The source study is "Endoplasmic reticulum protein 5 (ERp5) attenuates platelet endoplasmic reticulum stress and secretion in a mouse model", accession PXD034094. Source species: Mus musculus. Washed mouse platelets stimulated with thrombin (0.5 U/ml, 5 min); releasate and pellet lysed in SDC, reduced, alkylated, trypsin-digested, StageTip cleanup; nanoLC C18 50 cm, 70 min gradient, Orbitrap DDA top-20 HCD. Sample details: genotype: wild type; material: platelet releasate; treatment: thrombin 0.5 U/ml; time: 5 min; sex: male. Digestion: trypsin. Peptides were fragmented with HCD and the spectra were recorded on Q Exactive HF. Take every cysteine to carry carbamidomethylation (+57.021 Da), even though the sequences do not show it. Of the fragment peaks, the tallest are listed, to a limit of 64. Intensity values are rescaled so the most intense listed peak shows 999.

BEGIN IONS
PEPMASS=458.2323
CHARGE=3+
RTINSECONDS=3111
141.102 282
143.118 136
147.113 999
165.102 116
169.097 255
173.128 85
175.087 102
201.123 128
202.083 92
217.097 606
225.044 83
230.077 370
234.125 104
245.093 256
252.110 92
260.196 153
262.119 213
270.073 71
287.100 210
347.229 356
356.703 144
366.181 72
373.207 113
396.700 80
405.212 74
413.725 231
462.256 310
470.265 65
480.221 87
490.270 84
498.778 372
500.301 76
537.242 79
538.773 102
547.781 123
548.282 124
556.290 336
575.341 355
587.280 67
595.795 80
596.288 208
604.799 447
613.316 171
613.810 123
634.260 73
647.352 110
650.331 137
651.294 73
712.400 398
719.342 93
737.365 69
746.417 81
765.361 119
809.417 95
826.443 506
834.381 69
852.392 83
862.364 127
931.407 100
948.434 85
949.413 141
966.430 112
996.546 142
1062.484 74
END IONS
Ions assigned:
| m/z | ion |
|---|---|
| 147.113 | y1 +K |
| 260.196 | y2 +L |
| 347.229 | y3 +S |
| 462.256 | y4 +D |
| 575.341 | y5 +L |
| 712.400 | y6 +H |
| 356.703 | y6²⁺ |
| 826.443 | y7 +N |
| 413.725 | y7²⁺ |
| 470.265 | y8²⁺ +L |
| 996.546 | y9 +G |
| 498.778 | y9²⁺ |
| 556.290 | y10²⁺ +D |
| 613.316 | y11²⁺ +N |
| 262.119 | b2 +FN |
| 809.417 | y7-NH3 |
| 405.212 | y7-NH3²⁺ |
| 547.781 | y10-NH3²⁺ |
| 245.093 | b2-NH3 |
| 234.125 | a2 |
| 173.128 | int. SL-CO |
| 201.123 | int. SL |
| 202.083 | int. ND-CO |
| 230.077 | int. ND |
| 252.110 | int. NH |
| 287.100 | int. NDG |
| 480.221 | int. NHLD |
| 548.282 | y10-NH3²⁺+i |
Hits:
1. FNDGLNHLDSLK, almost certain
Intensity explained: 58%
Cleavages seen: 11 of 11
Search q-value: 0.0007
Observed mass: 1371.675 Da
Peptide ends: one end was not made by the enzyme
Order taken from the database: none